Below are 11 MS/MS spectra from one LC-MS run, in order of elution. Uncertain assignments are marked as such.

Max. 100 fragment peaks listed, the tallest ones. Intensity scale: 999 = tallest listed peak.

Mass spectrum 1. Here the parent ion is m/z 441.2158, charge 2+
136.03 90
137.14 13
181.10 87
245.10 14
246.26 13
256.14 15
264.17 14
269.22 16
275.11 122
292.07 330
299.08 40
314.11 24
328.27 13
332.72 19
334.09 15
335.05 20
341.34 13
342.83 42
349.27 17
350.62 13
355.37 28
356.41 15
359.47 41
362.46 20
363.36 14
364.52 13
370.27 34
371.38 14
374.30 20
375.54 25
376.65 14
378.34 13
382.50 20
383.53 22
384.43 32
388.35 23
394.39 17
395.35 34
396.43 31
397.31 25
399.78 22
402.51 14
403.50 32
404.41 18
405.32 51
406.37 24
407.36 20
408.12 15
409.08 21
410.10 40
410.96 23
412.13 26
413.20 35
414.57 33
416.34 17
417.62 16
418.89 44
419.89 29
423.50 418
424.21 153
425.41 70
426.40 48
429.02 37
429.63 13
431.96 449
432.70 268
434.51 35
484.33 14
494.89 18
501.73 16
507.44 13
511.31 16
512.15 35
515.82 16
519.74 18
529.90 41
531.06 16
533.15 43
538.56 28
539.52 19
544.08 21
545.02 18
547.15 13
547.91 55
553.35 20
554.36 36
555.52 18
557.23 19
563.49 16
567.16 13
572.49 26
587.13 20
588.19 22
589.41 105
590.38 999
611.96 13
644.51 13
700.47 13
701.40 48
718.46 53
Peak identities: 370.27 (y3 +TNK(+8.01)), 590.38 (y5 +GY), 718.46 (y6 +Q), 292.07 (b2 +YQ), 512.15 (b4 +GY), 275.11 (b2-NH3), 431.96 (precursor-H2O++)
Suggested sequence: YQGYTNK(+8.01), probability 98%

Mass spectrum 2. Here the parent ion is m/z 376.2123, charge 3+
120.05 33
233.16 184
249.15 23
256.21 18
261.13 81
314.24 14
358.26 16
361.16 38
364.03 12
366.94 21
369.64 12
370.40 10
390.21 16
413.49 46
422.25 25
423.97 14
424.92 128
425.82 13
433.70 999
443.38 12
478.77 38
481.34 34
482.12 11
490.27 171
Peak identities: 433.70 (y7++), 490.27 (y8++ +I), 261.13 (b2 +FI), 424.92 (y7-H2O++), 481.34 (y8-H2O++), 233.16 (a2)
Suggested sequence: FISSIK(+8.01)EER(+10.01), probability 99%

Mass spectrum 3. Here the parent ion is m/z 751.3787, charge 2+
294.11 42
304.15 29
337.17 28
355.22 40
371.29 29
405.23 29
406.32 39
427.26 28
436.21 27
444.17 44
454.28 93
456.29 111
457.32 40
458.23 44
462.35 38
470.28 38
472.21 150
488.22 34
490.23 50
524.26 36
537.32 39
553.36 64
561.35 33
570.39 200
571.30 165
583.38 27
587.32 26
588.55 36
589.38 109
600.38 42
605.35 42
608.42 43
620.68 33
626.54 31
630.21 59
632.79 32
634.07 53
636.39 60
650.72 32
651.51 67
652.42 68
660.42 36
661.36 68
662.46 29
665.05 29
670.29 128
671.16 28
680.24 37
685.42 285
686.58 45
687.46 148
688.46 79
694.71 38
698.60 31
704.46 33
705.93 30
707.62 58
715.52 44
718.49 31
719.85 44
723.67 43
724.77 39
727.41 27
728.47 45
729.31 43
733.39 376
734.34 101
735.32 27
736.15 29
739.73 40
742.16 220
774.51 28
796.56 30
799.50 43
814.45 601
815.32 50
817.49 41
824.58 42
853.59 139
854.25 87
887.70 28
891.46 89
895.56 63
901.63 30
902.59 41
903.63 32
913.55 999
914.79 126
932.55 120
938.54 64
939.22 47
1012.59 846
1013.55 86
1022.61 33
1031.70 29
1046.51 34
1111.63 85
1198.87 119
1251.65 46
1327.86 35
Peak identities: 456.29 (y4), 570.39 (y5 +N), 685.42 (y6 +D), 814.45 (y7 +E), 913.55 (y8 +V), 1012.59 (y9 +V), 1111.63 (y10 +V), 1198.87 (y11 +S), 304.15 (b3 +TN(+0.98)S), 490.23 (b5 +SV), 589.38 (b6 +V), 817.49 (b8 +VE), 932.55 (b9 +D), 1046.51 (b10 +N), 553.36 (y5-NH3), 895.56 (y8-H2O), 472.21 (b5-H2O), 799.50 (b8-H2O), 462.35 (a5), 561.35 (a6), 660.42 (a7), 686.58 (y6 13C), 815.32 (y7 13C), 1013.55 (y9 13C)
Suggested sequence: TN(+0.98)SSVVVEDNPAIR, probability 98%

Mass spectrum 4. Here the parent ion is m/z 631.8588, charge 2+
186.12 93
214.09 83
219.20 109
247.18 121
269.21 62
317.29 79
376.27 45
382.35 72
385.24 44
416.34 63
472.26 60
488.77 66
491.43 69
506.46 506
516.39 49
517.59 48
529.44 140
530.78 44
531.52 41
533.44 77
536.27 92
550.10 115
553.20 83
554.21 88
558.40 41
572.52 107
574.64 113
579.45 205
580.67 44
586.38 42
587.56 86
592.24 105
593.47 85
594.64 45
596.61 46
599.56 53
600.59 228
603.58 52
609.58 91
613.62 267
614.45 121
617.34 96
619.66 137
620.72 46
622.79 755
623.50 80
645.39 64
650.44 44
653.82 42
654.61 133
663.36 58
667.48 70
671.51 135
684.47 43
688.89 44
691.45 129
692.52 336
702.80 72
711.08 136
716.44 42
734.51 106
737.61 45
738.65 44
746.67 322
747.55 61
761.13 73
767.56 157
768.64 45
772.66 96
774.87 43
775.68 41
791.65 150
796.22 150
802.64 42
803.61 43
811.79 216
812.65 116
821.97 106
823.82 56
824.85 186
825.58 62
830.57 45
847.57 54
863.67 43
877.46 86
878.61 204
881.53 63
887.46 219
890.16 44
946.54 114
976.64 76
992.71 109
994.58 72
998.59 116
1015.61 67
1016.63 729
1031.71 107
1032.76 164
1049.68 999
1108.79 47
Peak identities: 317.29 (y3 +GLK), 416.34 (y4 +V), 579.45 (y5 +Y), 692.52 (y6 +I), 791.65 (y7 +V), 878.61 (y8 +S), 992.71 (y9 +N), 1049.68 (y10 +G), 214.09 (b2 +(+57.02)-GV), 385.24 (b4 +GN), 472.26 (b5 +S), 684.47 (b7 +VI), 847.57 (b8 +Y), 946.54 (b9 +V), 667.48 (b7-NH3), 830.57 (b8-NH3), 186.12 (a2), 622.79 (precursor-H2O++)
Suggested sequence: (+57.02)-GVGNSVIYVGLK, probability 60%

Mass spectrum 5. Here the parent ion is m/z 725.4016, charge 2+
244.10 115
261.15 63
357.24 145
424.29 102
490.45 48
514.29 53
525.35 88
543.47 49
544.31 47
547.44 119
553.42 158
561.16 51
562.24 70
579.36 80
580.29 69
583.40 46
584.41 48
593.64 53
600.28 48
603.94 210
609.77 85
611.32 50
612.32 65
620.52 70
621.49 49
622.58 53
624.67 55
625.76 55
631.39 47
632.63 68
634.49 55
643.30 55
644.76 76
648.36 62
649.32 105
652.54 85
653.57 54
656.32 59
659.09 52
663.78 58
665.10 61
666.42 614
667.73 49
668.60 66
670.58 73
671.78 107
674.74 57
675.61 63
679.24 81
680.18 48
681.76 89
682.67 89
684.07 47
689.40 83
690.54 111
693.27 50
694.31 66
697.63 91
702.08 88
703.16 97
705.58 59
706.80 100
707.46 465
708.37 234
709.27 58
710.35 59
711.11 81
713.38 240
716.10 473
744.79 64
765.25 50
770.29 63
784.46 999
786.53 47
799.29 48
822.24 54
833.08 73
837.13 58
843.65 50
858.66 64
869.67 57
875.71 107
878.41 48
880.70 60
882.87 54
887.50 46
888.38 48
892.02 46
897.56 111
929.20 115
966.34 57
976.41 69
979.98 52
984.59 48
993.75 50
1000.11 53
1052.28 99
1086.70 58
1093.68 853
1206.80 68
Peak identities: 784.46 (y8), 897.56 (y9 +I), 1093.68 (y11 +PV), 547.44 (y11++), 1206.80 (y12 +L), 603.94 (y12++), 244.10 (b2 +(+57.02)-AD), 553.42 (b5 +LPV), 666.42 (b6 +I), 648.36 (b6-H2O), 525.35 (a5), 357.24 (b3 or y3), 716.10 (precursor-H2O++)
Suggested sequence: (+57.02)-ADLPVIPGTDGPIK, probability 35%

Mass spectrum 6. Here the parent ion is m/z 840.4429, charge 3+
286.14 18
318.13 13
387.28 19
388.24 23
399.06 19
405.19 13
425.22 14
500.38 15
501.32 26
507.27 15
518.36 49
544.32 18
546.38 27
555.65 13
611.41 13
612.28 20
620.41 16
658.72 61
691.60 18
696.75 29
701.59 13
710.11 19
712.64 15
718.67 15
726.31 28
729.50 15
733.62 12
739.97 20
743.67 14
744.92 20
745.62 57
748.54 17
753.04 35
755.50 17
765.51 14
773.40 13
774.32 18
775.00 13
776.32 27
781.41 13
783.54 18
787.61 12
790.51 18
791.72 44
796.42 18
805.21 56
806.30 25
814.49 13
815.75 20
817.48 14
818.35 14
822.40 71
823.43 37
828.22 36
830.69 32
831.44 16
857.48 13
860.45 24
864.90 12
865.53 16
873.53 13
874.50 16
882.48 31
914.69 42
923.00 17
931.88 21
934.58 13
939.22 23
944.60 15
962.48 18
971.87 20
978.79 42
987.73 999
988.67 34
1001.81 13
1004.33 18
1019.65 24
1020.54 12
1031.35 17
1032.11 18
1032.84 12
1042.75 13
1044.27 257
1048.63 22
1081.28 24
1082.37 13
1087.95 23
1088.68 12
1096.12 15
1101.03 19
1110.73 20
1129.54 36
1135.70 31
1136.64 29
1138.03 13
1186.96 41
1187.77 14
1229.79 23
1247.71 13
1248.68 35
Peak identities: 745.62 (y7), 860.45 (y8 +D), 1110.73 (y10 +HI), 939.22 (y17++), 987.73 (y18++ +P), 1044.27 (y19++ +I), 1186.96 (y22++ +N(+0.98)GI), 546.38 (b5), 931.88 (b17++), 1229.79 (y11-H2O)
Suggested sequence: FN(+0.98)GIIPISQLSTHHIDSPSEVVK, probability 75%

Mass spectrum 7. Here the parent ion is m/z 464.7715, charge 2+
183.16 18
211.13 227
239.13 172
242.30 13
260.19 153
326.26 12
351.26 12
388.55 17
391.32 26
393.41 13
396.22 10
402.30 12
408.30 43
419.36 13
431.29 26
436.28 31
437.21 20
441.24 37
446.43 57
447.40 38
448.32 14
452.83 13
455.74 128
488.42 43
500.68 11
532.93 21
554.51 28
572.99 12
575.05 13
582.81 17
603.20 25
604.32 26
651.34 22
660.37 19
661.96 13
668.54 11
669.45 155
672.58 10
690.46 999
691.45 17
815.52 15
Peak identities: nothing assigned
Suggested sequence: not identified

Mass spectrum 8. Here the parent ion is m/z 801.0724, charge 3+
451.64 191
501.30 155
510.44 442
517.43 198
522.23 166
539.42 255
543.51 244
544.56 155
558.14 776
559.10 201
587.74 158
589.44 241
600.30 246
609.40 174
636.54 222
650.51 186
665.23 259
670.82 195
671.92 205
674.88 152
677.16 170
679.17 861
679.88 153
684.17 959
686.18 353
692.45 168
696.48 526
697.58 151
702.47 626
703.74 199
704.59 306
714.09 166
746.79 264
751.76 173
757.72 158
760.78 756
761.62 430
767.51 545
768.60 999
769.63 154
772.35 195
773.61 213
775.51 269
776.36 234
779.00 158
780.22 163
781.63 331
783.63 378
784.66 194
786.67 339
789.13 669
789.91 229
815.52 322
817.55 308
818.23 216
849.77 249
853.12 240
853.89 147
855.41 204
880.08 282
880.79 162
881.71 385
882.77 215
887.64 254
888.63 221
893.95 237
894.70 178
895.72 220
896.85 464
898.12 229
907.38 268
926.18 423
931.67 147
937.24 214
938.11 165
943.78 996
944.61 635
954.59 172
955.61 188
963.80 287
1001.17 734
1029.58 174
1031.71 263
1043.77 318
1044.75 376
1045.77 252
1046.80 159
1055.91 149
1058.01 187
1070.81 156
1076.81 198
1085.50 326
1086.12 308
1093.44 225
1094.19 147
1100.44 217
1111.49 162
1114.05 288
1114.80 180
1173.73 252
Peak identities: 517.43 (y5), 702.47 (y7 +NA), 815.52 (y8 +I), 1031.71 (y10 +SE), 849.77 (y17++), 963.80 (y19++ +ID), 589.44 (b5), 704.59 (b6 +D), 650.51 (b12++), 686.18 (b13++ +A), 1085.50 (b21++)
Suggested sequence: (+57.02)-GTFIIDPDGVVQASEINADGIGR, probability 40%

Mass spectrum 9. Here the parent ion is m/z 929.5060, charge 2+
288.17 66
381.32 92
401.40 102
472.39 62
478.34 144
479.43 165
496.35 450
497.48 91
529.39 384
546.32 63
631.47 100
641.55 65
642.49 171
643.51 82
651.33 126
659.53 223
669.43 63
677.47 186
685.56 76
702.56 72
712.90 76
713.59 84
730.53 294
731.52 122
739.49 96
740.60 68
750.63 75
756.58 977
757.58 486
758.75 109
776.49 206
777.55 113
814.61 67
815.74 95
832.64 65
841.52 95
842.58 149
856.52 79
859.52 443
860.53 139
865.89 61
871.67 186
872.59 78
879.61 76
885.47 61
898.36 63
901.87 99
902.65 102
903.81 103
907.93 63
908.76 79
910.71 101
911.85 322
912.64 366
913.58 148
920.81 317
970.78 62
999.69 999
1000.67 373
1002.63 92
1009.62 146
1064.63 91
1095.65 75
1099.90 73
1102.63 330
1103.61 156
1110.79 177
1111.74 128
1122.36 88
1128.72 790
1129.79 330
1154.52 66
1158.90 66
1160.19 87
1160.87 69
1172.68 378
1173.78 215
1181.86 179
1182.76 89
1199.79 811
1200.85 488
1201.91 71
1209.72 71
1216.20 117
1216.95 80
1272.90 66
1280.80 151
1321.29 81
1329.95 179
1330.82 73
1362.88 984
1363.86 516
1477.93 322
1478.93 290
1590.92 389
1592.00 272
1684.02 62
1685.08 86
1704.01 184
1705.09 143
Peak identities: 288.17 (y2 +LR), 401.40 (y3 +L), 472.39 (y4 +A), 529.39 (y5 +G), 756.58 (y7 +NI), 871.67 (y8 +D), 999.69 (y10 +AG), 1128.72 (y11 +E), 1199.79 (y12 +A), 1362.88 (y13 +Y), 1477.93 (y14 +D), 1590.92 (y15 +L), 1704.01 (y16 +L), 381.32 (b3 +(+26.02)-KLL), 496.35 (b4 +D), 659.53 (b5 +Y), 730.53 (b6 +A), 859.52 (b7 +E), 1102.63 (b10 +AGD), 1684.02 (b16), 910.71 (y9-H2O), 1110.79 (y11-H2O), 478.34 (b4-H2O), 479.43 (b4-NH3), 641.55 (b5-H2O), 713.59 (b6-NH3), 841.52 (b7-H2O), 842.58 (b7-NH3), 912.64 (b8-H2O), 631.47 (a5), 702.56 (a6), 902.65 (a8), 642.49 (y6 or b5-NH3), 739.49 (y14++ or y7-NH3), 920.81 (precursor-H2O++), 497.48 (b4 13C), 731.52 (b6 13C), 757.58 (y7 13C), 860.53 (b7 13C), 872.59 (y8 13C), 1000.67 (y10 13C), 1103.61 (b10 13C), 1111.74 (y11-H2O 13C), 1129.79 (y11 13C), 1200.85 (y12 13C), 1363.86 (y13 13C), 1478.93 (y14 13C), 1592.00 (y15 13C), 1705.09 (y16 13C)
Suggested sequence: (+26.02)-KLLDYAEAGDNIGALLR, probability 90%

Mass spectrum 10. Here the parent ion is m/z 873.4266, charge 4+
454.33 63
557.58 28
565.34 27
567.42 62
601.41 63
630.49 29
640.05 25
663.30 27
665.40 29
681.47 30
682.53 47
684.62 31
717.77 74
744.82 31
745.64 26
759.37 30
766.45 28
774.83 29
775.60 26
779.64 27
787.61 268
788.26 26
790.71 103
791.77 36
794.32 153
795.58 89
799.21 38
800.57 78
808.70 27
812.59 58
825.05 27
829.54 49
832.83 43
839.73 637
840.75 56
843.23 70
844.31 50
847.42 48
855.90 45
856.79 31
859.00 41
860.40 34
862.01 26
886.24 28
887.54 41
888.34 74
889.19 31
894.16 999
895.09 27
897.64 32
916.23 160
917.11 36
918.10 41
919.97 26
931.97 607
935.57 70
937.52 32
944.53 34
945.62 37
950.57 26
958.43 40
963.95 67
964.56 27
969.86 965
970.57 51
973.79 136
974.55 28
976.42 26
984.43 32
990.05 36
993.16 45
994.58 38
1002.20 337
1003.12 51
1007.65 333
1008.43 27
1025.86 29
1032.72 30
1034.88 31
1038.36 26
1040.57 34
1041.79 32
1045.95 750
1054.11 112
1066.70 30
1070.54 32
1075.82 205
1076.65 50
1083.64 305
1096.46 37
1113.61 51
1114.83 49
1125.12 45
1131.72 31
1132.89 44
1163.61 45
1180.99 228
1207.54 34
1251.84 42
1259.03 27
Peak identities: 601.41 (y5), 829.54 (y7 +EV), 944.53 (y8 +D), 916.23 (y16++), 973.79 (y17++ +N(+0.98)), 1002.20 (y18++ +G), 1075.82 (y19++ +F), 1180.99 (y21++ +PL), 787.61 (y21+++), 839.73 (y22+++ +R), 969.86 (y25+++ +NIY), 1007.65 (y26+++ +L), 1045.95 (y27+++ +D), 1083.64 (y28+++ +I), 794.32 (b7-H2O), 795.58 (b7-NH3), 894.16 (y23+++ or b16-H2O++)
Suggested sequence: ENIDLNIYRPLFGN(+0.98)GSSPDEWKDEVPSIER, probability 45%

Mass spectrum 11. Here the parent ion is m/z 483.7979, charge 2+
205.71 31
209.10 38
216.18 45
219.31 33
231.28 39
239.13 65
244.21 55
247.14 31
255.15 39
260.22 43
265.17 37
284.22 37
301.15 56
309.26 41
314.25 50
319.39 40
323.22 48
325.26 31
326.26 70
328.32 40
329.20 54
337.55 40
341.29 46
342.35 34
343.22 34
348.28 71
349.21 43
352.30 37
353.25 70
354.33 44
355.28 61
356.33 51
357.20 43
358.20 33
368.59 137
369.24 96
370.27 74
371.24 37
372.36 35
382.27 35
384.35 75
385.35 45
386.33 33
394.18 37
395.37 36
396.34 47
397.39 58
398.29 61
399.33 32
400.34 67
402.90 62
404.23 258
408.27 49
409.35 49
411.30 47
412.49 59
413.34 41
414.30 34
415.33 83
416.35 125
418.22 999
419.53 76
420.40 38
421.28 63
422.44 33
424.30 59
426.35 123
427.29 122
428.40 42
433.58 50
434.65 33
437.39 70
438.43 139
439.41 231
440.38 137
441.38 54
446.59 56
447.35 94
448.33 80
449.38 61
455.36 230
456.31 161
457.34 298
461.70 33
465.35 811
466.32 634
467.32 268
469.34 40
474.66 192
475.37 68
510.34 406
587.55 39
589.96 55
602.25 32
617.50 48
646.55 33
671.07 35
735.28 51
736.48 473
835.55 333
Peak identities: 231.28 (y2 +VL), 457.34 (y4 +PE), 326.26 (b3 +(+26.02)-IVS), 439.41 (b4 +L), 510.34 (b5 +A), 736.48 (b7 +PE), 835.55 (b8 +V), 421.28 (b4-H2O), 474.66 (precursor-H2O++)
Suggested sequence: (+26.02)-IVSLAPEVL, probability 90%

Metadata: Sampled organism(s): Staphylococcus aureus subsp. aureus str. Newman. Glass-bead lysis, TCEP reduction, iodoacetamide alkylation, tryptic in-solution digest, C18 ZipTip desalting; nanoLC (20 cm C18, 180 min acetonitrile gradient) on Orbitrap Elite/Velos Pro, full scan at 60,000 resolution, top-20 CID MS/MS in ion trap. The digest was prepared with trypsin. Fragmentation = CID. MS2 resolution: low (0.5 m/z tolerance).